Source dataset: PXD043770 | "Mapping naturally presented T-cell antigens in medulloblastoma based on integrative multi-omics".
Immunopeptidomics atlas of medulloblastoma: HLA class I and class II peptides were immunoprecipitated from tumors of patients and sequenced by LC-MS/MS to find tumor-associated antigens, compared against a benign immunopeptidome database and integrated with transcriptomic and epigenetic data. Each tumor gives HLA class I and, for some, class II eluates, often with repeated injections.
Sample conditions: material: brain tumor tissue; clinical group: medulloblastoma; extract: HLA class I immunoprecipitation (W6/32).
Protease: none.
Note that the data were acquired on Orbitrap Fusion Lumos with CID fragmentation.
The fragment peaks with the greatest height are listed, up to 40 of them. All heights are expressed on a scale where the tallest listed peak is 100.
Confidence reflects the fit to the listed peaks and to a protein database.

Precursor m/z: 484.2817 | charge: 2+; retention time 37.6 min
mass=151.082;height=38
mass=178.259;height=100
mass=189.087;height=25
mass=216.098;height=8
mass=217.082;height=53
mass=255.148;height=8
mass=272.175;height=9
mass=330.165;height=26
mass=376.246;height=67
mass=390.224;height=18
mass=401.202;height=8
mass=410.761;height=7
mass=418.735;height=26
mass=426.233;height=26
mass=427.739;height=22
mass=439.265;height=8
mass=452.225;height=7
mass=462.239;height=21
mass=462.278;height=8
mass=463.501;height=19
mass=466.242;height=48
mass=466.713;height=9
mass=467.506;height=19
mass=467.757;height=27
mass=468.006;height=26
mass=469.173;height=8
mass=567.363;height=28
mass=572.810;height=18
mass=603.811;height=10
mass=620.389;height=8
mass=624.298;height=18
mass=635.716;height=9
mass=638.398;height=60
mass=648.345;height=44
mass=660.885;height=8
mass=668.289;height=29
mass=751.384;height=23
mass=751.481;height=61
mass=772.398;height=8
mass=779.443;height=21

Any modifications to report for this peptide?
Nope.

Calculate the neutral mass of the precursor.
The m/z less the proton mass (1.00728), all multiplied by 2, is 966.549 Da.

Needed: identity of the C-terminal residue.
Leucine or isoleucine (L/I)

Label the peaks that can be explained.
189.087 [a2], 217.082 [b2], 330.165 [b3], 376.246 [y7 2+], 390.224 [b7 2+], 401.202 [b4], 418.735 [b8 2+], 439.265 [y4], 567.363 [y5], 638.398 [y6], 648.345 [b6-H2O], 751.481 [y7], 779.443 [b7]

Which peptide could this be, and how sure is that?
SEIAKHIGI
Assignment confidence: high, 99%
Other possibilities: none in contention

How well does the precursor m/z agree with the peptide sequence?
The calculated m/z equals 484.2822; accordingly, the error equals -1.0 ppm.

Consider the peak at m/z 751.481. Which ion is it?
You are looking at y7 at m/z 751.481, which corresponds to the last 7 residues (IAKHIGI), charge 1+.

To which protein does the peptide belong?
Glutamate receptor 4 (GRIA4, P48058), residues 452 to 460.

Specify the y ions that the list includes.
y4, y5, y6 and y7.